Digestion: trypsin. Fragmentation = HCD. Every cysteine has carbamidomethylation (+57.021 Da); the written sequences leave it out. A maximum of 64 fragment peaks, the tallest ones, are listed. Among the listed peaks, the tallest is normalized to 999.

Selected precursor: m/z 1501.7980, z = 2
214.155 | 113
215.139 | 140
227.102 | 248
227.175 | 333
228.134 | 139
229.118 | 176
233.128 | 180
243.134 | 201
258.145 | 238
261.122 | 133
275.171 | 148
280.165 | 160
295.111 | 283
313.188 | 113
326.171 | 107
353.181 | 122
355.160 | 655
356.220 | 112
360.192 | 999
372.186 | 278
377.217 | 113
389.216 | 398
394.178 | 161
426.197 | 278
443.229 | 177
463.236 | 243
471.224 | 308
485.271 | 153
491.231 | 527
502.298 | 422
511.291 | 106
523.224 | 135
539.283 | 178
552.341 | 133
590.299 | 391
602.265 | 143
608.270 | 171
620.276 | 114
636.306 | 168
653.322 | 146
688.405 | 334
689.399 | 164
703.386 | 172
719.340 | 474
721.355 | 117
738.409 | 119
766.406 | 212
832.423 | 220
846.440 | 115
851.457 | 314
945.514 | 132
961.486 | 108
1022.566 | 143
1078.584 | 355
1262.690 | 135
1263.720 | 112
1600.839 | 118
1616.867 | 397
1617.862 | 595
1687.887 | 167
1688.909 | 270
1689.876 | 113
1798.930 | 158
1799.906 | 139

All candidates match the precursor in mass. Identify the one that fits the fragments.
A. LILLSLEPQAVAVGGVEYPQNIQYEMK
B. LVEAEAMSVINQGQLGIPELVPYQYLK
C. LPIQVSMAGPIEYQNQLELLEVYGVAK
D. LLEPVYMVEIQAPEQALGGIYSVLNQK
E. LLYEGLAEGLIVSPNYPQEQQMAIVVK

D fits best. How many b and y ions match? 1 for A, 0 for B, 1 for C, 14 for D and 2 for E.

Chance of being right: 99%
Interpreted peaks: b(2) 227.175; int. LGG 228.134; y(2)-NH3 258.145; y(2) 275.171; int. IQA 313.188; int. EPV 326.171; int. PEQ 355.160; b(3) 356.220; int. PVY 360.192; y(3)-NH3 372.186; y(3) 389.216; int. VYM 394.178; int. QAPE 426.197; y(4)-NH3 485.271; int. PVYM 491.231; y(4) 502.298; int. YMVE 523.224; int. PEQAL 539.283; b(5) 552.341; int. PVYMV 590.299; y(6) 688.405; int. PVYMVE 719.340; b(7) 846.440; y(7) 851.457; b(8) 945.514; y(10) 1078.584; y(12) 1262.690; y(15) 1616.867; y(15) iso1 1617.862; y(16) 1687.887; y(17)-NH3 1798.930